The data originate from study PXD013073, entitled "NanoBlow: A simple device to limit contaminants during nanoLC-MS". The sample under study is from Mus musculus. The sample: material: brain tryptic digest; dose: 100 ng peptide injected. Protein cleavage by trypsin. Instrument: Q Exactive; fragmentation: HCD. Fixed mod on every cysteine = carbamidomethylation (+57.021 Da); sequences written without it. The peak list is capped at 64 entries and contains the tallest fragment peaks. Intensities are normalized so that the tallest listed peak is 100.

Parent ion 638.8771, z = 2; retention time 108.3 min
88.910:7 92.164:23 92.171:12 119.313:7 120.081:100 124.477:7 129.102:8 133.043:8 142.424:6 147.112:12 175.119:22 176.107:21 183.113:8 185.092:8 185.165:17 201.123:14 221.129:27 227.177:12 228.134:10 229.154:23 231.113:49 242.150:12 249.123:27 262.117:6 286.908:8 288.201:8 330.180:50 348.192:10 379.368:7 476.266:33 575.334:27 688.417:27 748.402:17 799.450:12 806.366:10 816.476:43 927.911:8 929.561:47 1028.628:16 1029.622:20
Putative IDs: {"FTVIQLVGMLR": 0.99}
Modifications: none
Chemical formula: C59H101N15O14S
Monoisotopic mass: 1275.7373 Da
Precursor mass error: +1.8 ppm
Matched intensity: 70%
Backbone bonds with an ion: 8 of 10
Observed mass: 1275.740 Da
Residues the ladder does not order: F1-T2, G8-M9
Annotated peaks:
175.119	y1
288.201	y2
476.266	y4
575.334	y5
688.417	y6
816.476	y7
929.561	y8
1028.628	y9
249.123	b2
348.192	b3
799.450	y7-NH3
231.113	b2-H2O
330.180	b3-H2O
221.129	a2
183.113	internal TV-H2O
201.123	internal TV
242.150	internal IQ
120.081	imm(F)
1029.622	y9 isotope